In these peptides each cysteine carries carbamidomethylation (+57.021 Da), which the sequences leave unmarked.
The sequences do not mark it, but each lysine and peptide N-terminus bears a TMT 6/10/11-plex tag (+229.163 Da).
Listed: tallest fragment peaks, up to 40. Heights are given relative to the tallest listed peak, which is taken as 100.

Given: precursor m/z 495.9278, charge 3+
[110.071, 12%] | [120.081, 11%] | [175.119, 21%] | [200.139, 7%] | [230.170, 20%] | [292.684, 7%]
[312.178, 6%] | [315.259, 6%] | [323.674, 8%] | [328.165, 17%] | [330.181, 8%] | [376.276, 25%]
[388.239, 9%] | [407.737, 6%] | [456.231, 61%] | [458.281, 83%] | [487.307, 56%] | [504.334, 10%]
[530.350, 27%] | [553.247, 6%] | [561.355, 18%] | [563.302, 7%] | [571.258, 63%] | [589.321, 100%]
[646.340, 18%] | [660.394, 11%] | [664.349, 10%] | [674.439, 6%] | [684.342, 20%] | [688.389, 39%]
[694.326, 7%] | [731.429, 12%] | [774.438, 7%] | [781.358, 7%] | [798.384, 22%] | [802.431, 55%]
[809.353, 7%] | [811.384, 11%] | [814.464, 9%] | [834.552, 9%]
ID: IDMVNIDGSHR, probability 0.99
Modifications: only the fixed ones | Precursor error: +0.5 ppm | Cleavages seen: 8 of 10 | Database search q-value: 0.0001 | Organism: Felis catus | Measured neutral mass: 1484.762 Da | Order not shown by the fragments: I1-D2, G8-S9
Peak identities:
175.119  y1
312.178  y2
456.231  y4
571.258  y5
684.342  y6
798.384  y7
458.281  b2
589.321  b3
688.389  b4
802.431  b5
553.247  y5-H2O
781.358  y7-NH3
315.259  a1
660.394  a4
774.438  a5
110.071  imm(H)
230.170  tag ion

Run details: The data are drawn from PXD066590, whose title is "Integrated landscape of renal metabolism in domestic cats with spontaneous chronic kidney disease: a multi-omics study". The analysed material came from Felis catus. Sample conditions: material: kidney medulla. The proteins were cleaved with trypsin. The instrument used was Orbitrap Fusion Lumos.